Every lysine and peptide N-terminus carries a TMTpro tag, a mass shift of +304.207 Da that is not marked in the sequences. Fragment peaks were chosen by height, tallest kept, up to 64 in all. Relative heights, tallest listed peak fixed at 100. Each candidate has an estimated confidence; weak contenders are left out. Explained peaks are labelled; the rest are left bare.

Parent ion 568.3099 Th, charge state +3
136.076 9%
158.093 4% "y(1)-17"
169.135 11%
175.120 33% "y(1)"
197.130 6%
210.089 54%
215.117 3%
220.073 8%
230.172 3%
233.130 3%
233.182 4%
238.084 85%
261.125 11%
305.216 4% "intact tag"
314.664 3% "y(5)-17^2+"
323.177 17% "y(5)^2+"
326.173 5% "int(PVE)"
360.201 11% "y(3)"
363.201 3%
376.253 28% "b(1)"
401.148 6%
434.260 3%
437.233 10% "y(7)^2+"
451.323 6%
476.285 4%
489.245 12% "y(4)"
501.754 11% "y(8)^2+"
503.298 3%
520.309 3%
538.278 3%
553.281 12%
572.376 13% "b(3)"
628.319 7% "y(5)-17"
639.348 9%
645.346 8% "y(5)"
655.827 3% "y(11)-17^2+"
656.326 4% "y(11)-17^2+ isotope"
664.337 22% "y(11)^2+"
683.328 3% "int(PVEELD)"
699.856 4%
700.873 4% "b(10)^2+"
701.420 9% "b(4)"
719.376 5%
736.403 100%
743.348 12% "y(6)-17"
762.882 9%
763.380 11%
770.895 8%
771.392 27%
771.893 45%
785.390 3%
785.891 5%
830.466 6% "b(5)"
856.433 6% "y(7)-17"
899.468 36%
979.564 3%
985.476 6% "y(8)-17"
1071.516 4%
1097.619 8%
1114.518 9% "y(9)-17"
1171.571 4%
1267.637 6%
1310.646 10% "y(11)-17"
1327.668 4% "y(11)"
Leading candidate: APVEELDREGQR
Estimated confidence: firm, 99%
Formula: C65[13C]7H120N20[15N]2O25
Theoretical neutral mass: 1701.8971 Da
Precursor mass error: +6.3 ppm
Matched intensity: 33%
Bond coverage: 9 of 11
Protein: Kalirin (Kalrn, A2CG49)
Species: Mus musculus
Measured neutral mass: 1701.908 Da
Order not shown by the fragments: P2-V3, L6-D7

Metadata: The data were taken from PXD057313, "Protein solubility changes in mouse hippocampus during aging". This sample is of Mus musculus origin. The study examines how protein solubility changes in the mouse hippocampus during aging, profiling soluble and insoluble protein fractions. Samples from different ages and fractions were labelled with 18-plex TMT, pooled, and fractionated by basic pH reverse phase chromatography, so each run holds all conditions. Conditions of this sample: run type: fraction series; material: hippocampus; fraction: 20. Proteolysis was carried out with trypsin. Instrument: Orbitrap Exploris 480 (fragmentation by HCD).